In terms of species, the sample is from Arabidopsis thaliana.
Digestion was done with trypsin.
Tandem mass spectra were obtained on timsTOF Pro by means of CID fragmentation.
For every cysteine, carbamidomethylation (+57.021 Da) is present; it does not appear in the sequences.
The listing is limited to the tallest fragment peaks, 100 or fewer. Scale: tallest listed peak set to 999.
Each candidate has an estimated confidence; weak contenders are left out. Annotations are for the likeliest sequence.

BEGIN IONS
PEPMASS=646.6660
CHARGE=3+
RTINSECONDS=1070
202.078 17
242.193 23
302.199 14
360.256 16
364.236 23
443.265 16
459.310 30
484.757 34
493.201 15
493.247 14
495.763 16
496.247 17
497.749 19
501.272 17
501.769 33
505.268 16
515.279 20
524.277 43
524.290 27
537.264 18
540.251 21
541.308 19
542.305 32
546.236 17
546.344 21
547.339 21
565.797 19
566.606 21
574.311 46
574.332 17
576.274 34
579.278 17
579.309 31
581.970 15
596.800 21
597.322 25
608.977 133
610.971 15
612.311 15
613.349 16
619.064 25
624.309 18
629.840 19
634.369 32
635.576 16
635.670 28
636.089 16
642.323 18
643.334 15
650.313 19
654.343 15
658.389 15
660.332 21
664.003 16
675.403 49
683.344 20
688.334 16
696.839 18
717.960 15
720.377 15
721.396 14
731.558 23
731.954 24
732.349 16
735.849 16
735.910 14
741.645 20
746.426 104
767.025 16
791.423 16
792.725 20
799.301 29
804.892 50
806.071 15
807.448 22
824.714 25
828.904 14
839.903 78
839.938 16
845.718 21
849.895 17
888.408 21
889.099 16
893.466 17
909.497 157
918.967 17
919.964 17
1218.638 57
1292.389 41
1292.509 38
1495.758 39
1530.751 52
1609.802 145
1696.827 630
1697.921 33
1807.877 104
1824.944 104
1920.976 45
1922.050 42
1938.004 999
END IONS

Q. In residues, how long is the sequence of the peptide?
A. A total of 17 residues.

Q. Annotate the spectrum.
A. y4 (459.310); y5 (546.344); y7 (746.426); y8 (909.497); y10 2+ (574.311); y11 (1218.638); y13 (1495.758); y14 (1609.802); y15 (1696.827); y16 3+ (608.977); b4 (443.265); b6 (720.377); b7 (791.423); b10 2+ (596.800); b12 2+ (696.839); y10-NH3 2+ (565.797); b12-NH3 2+ (688.334); precursor (1938.004)

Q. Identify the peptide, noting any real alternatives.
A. LKSNNYATHYAESVKGR
Est. probability: 0.99
Other contenders: none in contention